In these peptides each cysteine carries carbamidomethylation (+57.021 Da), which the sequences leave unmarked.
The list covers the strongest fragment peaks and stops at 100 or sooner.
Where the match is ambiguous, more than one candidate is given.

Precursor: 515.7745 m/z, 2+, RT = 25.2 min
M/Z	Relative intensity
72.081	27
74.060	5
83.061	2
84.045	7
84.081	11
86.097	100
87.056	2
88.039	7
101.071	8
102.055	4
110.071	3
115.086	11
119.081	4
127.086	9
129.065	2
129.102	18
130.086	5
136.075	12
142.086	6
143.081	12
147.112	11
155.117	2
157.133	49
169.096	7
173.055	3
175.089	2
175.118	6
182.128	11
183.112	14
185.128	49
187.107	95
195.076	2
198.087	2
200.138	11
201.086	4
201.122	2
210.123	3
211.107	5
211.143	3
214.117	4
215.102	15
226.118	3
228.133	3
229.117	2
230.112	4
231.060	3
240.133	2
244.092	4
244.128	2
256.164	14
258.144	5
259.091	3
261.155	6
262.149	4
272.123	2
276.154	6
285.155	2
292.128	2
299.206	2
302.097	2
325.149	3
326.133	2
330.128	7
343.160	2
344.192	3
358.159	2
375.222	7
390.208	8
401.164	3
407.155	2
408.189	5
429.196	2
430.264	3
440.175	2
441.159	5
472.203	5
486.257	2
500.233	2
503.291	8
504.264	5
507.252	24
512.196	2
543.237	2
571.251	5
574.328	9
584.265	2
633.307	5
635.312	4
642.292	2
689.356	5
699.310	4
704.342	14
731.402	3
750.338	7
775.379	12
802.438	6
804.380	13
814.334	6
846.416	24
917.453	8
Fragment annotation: 86.097 imm L/I; 185.128 b2; 157.133 a2; 72.081 imm V; 846.416 y8; 129.102 y1-H2O; 704.342 y6; 256.164 b3; 775.379 y7; 143.081 AA internal; 147.112 y1; 84.081 imm K-NH3; 115.086 AA-CO internal; 917.453 y9; 375.222 y3; 330.128 AEE internal; 84.045 imm E-H2O; 276.154 y2; 633.307 y5; 504.264 y4; 130.086 y1-NH3; 258.144 y2-H2O; 211.107 EV-H2O internal; 201.086 AE internal; 102.055 imm E; 214.117 AAA internal; 401.164 AAEE internal; 259.091 EE internal; 272.123 AAE internal; 201.122 EV-CO internal; 429.196 AEEV internal; 358.159 EEV internal; 486.257 y4-H2O; 229.117 EV internal; 285.155 AAAA internal
Candidate peptides:
1. LAAAAEEVEK, 99%
Elemental formula: C44H75N11O17
Mass error: +0.2 ppm
Intensity explained: 52%
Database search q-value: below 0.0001
Taxon: Sparus aurata
Residues whose order the peaks leave open: none
Probable co-eluting peptide: QVDDALQSR [z=2] - 175.118 y1; 228.133 b2; 262.149 y2; 343.160 b3; 390.208 y3; 503.291 y4; 574.328 y5; 689.356 y6; 804.380 y7

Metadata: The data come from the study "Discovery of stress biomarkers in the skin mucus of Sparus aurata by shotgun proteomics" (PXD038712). organism=Sparus aurata. Experimental condition: material: skin mucus; treatment: hypoxia. The enzyme used for digestion was trypsin. Spectra from Q Exactive.